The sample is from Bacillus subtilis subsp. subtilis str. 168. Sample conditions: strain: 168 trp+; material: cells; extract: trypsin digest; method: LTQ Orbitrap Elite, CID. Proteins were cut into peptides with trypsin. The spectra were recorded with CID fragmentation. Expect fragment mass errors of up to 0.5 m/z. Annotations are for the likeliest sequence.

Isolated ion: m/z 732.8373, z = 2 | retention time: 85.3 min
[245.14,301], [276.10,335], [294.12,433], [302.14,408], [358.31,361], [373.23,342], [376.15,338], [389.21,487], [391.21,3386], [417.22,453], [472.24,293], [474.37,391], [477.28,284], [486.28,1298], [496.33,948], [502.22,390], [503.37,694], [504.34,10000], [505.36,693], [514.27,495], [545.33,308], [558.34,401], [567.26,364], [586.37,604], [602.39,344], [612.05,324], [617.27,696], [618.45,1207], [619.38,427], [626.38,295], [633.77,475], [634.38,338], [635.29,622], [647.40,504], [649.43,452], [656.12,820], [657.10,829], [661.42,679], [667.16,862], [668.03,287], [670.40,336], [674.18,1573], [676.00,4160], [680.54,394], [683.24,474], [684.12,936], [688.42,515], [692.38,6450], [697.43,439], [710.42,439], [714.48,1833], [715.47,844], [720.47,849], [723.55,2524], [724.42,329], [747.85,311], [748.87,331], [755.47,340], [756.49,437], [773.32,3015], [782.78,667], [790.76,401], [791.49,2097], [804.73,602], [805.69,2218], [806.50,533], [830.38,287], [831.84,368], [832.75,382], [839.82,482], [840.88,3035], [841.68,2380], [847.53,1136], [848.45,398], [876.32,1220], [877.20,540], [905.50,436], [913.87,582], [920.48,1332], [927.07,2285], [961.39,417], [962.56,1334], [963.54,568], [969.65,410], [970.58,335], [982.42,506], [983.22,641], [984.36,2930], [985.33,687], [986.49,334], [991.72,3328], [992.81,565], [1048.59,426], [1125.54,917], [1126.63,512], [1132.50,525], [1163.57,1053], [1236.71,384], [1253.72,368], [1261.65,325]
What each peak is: {"496.33": "y3", "692.38": "y5", "791.49": "y6", "920.48": "y7", "1048.59": "y8", "1163.57": "y9", "302.14": "b2", "417.22": "b3", "545.33": "b4", "674.18": "b5", "773.32": "b6", "1132.50": "b9", "389.21": "a3"}
Ranking:
* DWDQEVPVYE(cam)K (60%)
* DWDQEVPVYEK(cam) (15%)
* anything else (25%)